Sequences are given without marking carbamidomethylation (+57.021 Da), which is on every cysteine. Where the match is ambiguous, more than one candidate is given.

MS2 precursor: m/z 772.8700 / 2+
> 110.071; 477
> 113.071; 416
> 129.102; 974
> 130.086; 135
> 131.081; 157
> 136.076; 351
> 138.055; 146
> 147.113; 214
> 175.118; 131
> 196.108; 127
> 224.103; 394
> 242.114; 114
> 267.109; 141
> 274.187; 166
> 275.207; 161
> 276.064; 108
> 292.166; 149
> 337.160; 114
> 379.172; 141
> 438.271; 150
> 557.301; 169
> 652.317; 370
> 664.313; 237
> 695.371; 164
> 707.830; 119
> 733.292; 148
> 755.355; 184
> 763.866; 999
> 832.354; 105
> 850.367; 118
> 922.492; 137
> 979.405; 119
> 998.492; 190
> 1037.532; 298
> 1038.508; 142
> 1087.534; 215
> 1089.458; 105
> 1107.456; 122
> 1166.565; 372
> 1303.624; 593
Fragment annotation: y1 147.113, y2 275.207, y3 438.271, y5 695.371, y7 922.492, y8 1037.532, y9 1166.565, y10 1303.624, y10^2 652.317, b2 242.114, b3 379.172, b7 850.367, b8 979.405, y1-18 129.102, y1-17 130.086, y11-17^2 707.830, b2-18 224.103, b6-18 733.292, b7-18 832.354, b9-18 1089.458, p-18^2 763.866, int HE 267.109, int YK 292.166, H immonium 110.071, Y immonium 136.076
Best candidate: [Acetyl]-AQHEDQVEQYKK, probability 0.99
Elemental formula: C66H101N19O24 | Calculated monoisotopic mass: 1543.7267 Da | Precursor mass error: -0.8 ppm | Cleavages seen: 9 of 11 | Order not fixed by the main ion series: A1-Q2, Q6-V7

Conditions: Organism: Homo sapiens. The sample: strain: OVISE; material: cultured cells; genotype: ARID1A mutant with tet-inducible wild-type ARID1A; treatment: vehicle (DMSO); time: 96 h; medium: RPMI 1640 with 10% fetal calf serum. For digestion, trypsin was used. Fragmentation: HCD.